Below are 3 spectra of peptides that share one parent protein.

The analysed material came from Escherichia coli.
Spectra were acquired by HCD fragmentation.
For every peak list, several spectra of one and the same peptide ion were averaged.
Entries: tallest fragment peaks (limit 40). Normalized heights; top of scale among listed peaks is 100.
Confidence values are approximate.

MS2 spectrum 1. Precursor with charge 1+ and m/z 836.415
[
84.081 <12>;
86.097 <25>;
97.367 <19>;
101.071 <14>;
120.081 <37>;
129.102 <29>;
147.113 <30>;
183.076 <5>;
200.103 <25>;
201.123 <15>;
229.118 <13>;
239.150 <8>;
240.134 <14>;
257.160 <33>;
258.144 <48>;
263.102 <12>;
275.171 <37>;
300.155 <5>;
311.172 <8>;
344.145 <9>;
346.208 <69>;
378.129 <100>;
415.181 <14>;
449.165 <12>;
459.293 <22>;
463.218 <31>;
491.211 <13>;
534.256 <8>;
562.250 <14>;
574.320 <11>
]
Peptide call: FDDIAQK, probability 99%
Assignments:
[
84.081 <12> K-NH3 immonium;
86.097 <25> L/I immonium;
97.367 <19> n/a;
101.071 <14> Q immonium;
120.081 <37> F immonium;
129.102 <29> y1-H2O;
147.113 <30> y1;
183.076 <5> n/a;
200.103 <25> internal AQ;
201.123 <15> internal DI-CO;
229.118 <13> internal DI;
239.150 <8> n/a;
240.134 <14> n/a;
257.160 <33> y2-H2O;
258.144 <48> n/a;
263.102 <12> b2;
275.171 <37> y2;
300.155 <5> internal DIA;
311.172 <8> n/a;
344.145 <9> internal DDI;
346.208 <69> y3;
378.129 <100> b3;
415.181 <14> internal DDIA;
449.165 <12> n/a;
459.293 <22> y4;
463.218 <31> a4;
491.211 <13> b4;
534.256 <8> a5;
562.250 <14> b5;
574.320 <11> y5
]

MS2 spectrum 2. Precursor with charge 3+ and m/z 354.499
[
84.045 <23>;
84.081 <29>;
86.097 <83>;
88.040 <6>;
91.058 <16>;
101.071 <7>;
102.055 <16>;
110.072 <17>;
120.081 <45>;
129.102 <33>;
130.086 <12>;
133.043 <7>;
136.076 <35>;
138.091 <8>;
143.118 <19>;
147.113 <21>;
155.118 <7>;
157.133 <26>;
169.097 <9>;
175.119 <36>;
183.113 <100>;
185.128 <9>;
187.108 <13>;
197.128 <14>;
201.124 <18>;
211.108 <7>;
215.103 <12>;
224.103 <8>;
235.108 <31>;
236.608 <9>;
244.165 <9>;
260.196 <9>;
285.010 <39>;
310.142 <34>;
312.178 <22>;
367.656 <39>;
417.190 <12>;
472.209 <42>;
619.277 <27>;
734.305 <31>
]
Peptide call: EVVDFC[Carbamidomethyl]HR, probability 99%
Assignments:
[
84.045 <23> E-H2O immonium;
84.081 <29> n/a;
86.097 <83> n/a;
88.040 <6> D immonium;
91.058 <16> n/a;
101.071 <7> n/a;
102.055 <16> a1;
110.072 <17> H immonium;
120.081 <45> F immonium;
129.102 <33> n/a;
130.086 <12> n/a;
133.043 <7> C(cam) immonium;
136.076 <35> n/a;
138.091 <8> n/a;
143.118 <19> n/a;
147.113 <21> n/a;
155.118 <7> n/a;
157.133 <26> n/a;
169.097 <9> n/a;
175.119 <36> y1;
183.113 <100> n/a;
185.128 <9> n/a;
187.108 <13> n/a;
197.128 <14> n/a;
201.124 <18> a2;
211.108 <7> b2-H2O;
215.103 <12> n/a;
224.103 <8> n/a;
235.108 <31> n/a;
236.608 <9> y3++;
244.165 <9> n/a;
260.196 <9> n/a;
285.010 <39> n/a;
310.142 <34> y4++;
312.178 <22> y2;
367.656 <39> y5++;
417.190 <12> y6++;
472.209 <42> y3;
619.277 <27> y4;
734.305 <31> y5
]

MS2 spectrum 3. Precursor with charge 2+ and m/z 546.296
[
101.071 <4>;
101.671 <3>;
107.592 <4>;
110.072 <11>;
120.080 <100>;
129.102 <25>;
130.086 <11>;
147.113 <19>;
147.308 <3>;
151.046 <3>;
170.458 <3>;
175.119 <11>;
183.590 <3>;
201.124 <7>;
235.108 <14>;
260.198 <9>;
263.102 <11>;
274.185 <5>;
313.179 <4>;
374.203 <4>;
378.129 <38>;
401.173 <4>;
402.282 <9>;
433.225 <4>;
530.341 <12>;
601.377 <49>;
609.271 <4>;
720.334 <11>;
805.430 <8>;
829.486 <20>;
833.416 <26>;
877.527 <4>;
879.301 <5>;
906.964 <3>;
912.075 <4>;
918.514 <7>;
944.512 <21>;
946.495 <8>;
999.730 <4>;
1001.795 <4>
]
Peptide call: FDDIAQKVR, probability 99%
Assignments:
[
101.071 <4> Q immonium;
101.671 <3> n/a;
107.592 <4> n/a;
110.072 <11> n/a;
120.080 <100> F immonium;
129.102 <25> n/a;
130.086 <11> n/a;
147.113 <19> n/a;
147.308 <3> n/a;
151.046 <3> n/a;
170.458 <3> n/a;
175.119 <11> y1;
183.590 <3> n/a;
201.124 <7> n/a;
235.108 <14> a2;
260.198 <9> n/a;
263.102 <11> b2;
274.185 <5> y2;
313.179 <4> n/a;
374.203 <4> n/a;
378.129 <38> b3;
401.173 <4> n/a;
402.282 <9> y3;
433.225 <4> n/a;
530.341 <12> y4;
601.377 <49> y5;
609.271 <4> n/a;
720.334 <11> n/a;
805.430 <8> n/a;
829.486 <20> y7;
833.416 <26> n/a;
877.527 <4> n/a;
879.301 <5> n/a;
906.964 <3> n/a;
912.075 <4> n/a;
918.514 <7> n/a;
944.512 <21> y8;
946.495 <8> n/a;
999.730 <4> n/a;
1001.795 <4> n/a
]

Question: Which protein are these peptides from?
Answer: D-tagatose-1,6-bisphosphate aldolase subunit GatY (gatY, P0C8J6).

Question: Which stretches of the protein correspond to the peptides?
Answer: FDDIAQK (87-93), FDDIAQKVR (87-95), EVVDFCHR (119-126).

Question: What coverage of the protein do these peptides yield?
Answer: 6% coverage, from 17 of 284 residues.